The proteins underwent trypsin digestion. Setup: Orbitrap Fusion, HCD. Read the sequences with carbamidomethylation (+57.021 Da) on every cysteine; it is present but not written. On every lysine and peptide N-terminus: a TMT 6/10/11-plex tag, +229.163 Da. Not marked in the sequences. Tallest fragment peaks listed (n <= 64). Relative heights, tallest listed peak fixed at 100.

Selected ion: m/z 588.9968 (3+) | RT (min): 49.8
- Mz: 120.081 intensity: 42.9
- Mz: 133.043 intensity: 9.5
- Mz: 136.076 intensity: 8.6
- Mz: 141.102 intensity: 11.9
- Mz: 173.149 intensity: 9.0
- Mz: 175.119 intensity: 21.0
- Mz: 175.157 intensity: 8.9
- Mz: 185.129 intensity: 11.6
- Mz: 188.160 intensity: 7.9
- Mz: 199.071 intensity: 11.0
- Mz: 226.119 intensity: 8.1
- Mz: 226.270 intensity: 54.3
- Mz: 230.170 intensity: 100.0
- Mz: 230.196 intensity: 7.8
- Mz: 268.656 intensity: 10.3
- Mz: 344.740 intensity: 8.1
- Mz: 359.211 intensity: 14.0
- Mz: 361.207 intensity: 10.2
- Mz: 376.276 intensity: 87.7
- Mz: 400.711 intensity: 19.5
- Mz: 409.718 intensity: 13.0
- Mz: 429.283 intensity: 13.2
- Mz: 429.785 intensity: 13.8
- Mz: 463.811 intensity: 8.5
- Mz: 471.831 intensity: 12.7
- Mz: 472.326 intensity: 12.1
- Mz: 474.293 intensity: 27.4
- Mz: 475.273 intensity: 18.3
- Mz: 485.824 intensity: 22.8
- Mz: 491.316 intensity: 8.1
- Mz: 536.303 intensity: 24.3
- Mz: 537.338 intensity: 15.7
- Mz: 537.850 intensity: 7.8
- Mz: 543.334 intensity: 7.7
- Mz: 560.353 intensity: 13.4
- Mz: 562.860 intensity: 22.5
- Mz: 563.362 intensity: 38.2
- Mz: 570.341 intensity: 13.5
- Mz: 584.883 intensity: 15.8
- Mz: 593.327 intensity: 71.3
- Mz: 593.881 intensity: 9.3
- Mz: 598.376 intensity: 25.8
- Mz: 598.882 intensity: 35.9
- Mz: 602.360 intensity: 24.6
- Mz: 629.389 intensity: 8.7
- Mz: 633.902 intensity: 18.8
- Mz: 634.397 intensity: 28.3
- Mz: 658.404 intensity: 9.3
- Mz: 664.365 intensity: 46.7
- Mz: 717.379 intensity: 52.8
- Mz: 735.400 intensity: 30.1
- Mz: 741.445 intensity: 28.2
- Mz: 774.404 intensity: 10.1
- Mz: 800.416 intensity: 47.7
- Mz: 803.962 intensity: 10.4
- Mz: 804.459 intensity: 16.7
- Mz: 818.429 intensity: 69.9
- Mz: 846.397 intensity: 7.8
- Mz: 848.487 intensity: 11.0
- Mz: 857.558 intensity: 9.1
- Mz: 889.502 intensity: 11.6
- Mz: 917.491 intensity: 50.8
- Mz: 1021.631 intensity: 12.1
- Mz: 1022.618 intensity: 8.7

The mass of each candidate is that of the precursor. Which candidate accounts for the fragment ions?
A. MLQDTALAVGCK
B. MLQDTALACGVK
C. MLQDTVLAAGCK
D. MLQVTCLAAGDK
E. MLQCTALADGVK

Option: C; peptide: MLQDTVLAAGCK. How many b and y ions does each candidate match? 9 for A, 6 for B, 13 for C, 4 for D and 4 for E.

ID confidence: 0.99
Ions assigned: {"230.170": "intact tag", "376.276": "y1", "593.327": "y3", "818.429": "b5", "717.379": "b4", "917.491": "b6", "800.416": "b5-H2O", "664.365": "y4", "735.400": "y5", "474.293": "b2", "602.360": "b3", "536.303": "y2", "889.502": "a6", "848.487": "y6", "268.656": "y2^2+", "361.207": "b1", "133.043": "imm(C(cam))"}